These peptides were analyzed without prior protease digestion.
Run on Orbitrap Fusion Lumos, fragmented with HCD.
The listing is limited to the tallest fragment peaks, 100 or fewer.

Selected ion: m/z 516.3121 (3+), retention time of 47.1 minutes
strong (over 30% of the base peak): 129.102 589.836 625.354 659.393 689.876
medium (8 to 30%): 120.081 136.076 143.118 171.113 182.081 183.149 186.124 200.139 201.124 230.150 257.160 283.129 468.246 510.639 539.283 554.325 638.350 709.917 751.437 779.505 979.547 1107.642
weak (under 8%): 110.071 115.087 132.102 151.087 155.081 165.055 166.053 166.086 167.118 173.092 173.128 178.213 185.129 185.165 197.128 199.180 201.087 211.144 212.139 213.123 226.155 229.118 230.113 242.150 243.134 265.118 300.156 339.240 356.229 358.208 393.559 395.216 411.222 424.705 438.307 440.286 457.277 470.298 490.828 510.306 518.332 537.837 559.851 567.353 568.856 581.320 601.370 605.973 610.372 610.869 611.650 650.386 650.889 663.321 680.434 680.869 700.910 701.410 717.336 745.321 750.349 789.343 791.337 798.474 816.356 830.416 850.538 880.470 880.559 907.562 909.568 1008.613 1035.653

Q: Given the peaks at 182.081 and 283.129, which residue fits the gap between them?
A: With a residue mass of 101.048, threonine (T) matches the gap of 101.048.

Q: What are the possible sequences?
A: KTPIKVELVAGKTY
ID confidence: high, 99%

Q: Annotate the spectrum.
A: {"y(1)+": 182.08, "y(2)+": 283.13, "y(3)+": 411.22, "y(4)+": 468.25, "y(5)+": 539.28, "y(6)+": 638.35, "y(7)+": 751.44, "y(9)+": 979.55, "y(10)+": 1107.64, "y(10)++": 554.33, "y(11)++": 610.87, "y(12)++": 659.39, "y(13)++": 709.92, "b(2)+": 230.15, "b(4)+": 440.29, "b(11)++": 568.86, "y(2)-H2O+": 265.12, "y(12)-H2O++": 650.39, "y(13)-H2O++": 700.91, "y(13)-NH3++": 701.41, "b(2)-H2O+": 212.14, "b(2)-NH3+": 213.12, "b(11)-H2O++": 559.85, "precursor-H2O+++": 510.31, "precursor-NH3+++": 510.64, "internal-AGK": 257.16, "internal-PIK": 339.24, "internal-VAGK": 356.23, "internal-AGKT": 358.21, "internal-PIKV": 438.31, "internal-IKVE": 470.30, "internal-PIKVE": 567.35, "internal-PIKVEL": 680.43, "imm. Y": 136.08, "y(12)-H2O++ iso1": 650.89}